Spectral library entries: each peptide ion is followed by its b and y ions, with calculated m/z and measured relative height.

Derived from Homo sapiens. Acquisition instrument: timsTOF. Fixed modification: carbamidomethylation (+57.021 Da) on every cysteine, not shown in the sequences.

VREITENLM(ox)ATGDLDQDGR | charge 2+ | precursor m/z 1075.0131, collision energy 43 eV
-----
475.226	40 [y4]
703.337	100 [y6]
976.433	39 [y9]
1421.633	52 [y13]
1446.689	78 [b13]
-----

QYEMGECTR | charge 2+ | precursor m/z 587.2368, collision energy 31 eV
-----
276.167	7 [y2]
292.129	10 [b2]
421.172	11 [b3]
436.197	18 [y3]
565.240	5 [y4]
622.261	100 [y5]
738.276	2 [b6]
753.302	68 [y6]
882.344	56 [y7]
898.307	3 [b7]
1045.408	3 [y8]
-----

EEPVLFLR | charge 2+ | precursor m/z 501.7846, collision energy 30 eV
-----
259.092	7 [b2]
288.203	22 [y2]
356.145	13 [b3]
435.271	24 [y3]
455.214	17 [b4]
548.355	100 [y4]
568.298	27 [b5]
647.424	67 [y5]
744.477	36 [y6]
828.450	24 [b7]
873.519	13 [y7]
-----

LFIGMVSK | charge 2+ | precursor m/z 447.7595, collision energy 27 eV
-----
234.145	8 [y2]
261.160	15 [b2]
333.213	11 [y3]
431.265	8 [b4]
464.254	8 [y4]
521.275	28 [y5]
634.359	100 [y6]
781.428	33 [y7]
-----

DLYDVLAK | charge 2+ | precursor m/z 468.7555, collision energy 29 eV
-----
218.150	16 [y2]
229.118	8 [b2]
331.234	27 [y3]
392.182	19 [b3]
430.302	41 [y4]
507.209	21 [b4]
545.329	57 [y5]
708.393	100 [y6]
821.477	10 [y7]
-----

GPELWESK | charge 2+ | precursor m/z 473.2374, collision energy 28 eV
-----
234.145	37 [y2]
284.124	100 [b3]
363.187	55 [y3]
397.208	35 [b4]
549.267	34 [y4]
662.351	92 [y5]
791.393	22 [y6]
-----

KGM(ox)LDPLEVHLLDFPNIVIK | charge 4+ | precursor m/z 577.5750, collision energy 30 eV
-----
359.265	49 [y3]
472.349	55 [y4]
561.270	31 [b5]
568.792	100 [b10^2]
683.445	74 [y6]
739.390	69 [b13^2]
874.011	39 [y15^2]
900.450	44 [b8]
999.518	38 [b9]
1308.767	34 [y11]
-----

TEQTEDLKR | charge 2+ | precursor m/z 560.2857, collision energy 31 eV
-----
231.098	15 [b2]
303.214	32 [y2]
359.156	26 [b3]
416.298	11 [y3]
460.204	16 [b4]
531.325	42 [y4]
589.246	22 [b5]
660.367	63 [y5]
761.415	100 [y6]
817.357	7 [b7]
889.474	48 [y7]
1018.516	7 [y8]
-----

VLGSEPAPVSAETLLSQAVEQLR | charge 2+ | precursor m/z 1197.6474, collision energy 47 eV
-----
288.203	57 [y2]
486.256	41 [b5]
545.304	56 [y4]
644.373	56 [y5]
654.346	70 [b7]
715.410	69 [y6]
843.468	100 [y7]
850.467	26 [b9]
930.500	28 [y8]
1043.584	57 [y9]
1257.716	44 [y11]
1386.759	71 [y12]
1464.794	57 [b15]
-----

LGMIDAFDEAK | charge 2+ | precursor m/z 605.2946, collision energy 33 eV
-----
218.150	11 [y2]
302.153	13 [b3]
347.193	3 [y3]
415.237	4 [b4]
462.219	24 [y4]
530.264	9 [b5]
601.301	5 [b6]
609.288	5 [y5]
680.325	21 [y6]
795.352	100 [y7]
863.397	5 [b8]
908.436	17 [y8]
992.439	5 [b9]
1039.476	18 [y9]
1096.498	9 [y10]
-----

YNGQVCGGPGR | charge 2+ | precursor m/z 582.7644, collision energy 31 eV
-----
278.114	17 [b2]
329.193	12 [y3]
335.135	30 [b3]
386.215	19 [y4]
443.236	65 [y5]
463.194	17 [b4]
562.262	10 [b5]
603.267	100 [y6]
702.335	68 [y7]
722.293	5 [b6]
779.314	3 [b7]
830.394	17 [y8]
836.336	5 [b8]
887.415	29 [y9]
990.410	3 [b10]
1001.458	4 [y10]
-----

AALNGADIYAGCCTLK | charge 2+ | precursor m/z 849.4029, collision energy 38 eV
-----
256.166	48 [b3]
498.267	39 [b6]
521.275	42 [y4]
613.294	48 [b7]
726.378	60 [b8]
738.327	66 [y6]
809.364	27 [y7]
889.441	63 [b9]
960.479	51 [b10]
972.428	100 [y8]
1085.512	51 [y9]
1271.576	80 [y11]
1442.640	33 [y13]
1551.693	34 [b15]
1555.724	30 [y14]
-----

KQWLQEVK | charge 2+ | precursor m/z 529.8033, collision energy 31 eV
-----
246.181	32 [y2]
257.161	24 [b2]
375.224	39 [y3]
443.240	34 [b3]
503.282	72 [y4]
556.324	20 [b4]
616.366	36 [y5]
684.383	21 [b5]
802.446	88 [y6]
813.425	100 [b6]
912.494	39 [b7]
930.504	56 [y7]
-----

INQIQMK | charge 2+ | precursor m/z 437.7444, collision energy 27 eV
-----
278.153	20 [y2]
356.193	82 [b3]
406.212	42 [y3]
469.277	13 [b4]
519.296	24 [y4]
647.354	29 [y5]
761.397	100 [y6]
-----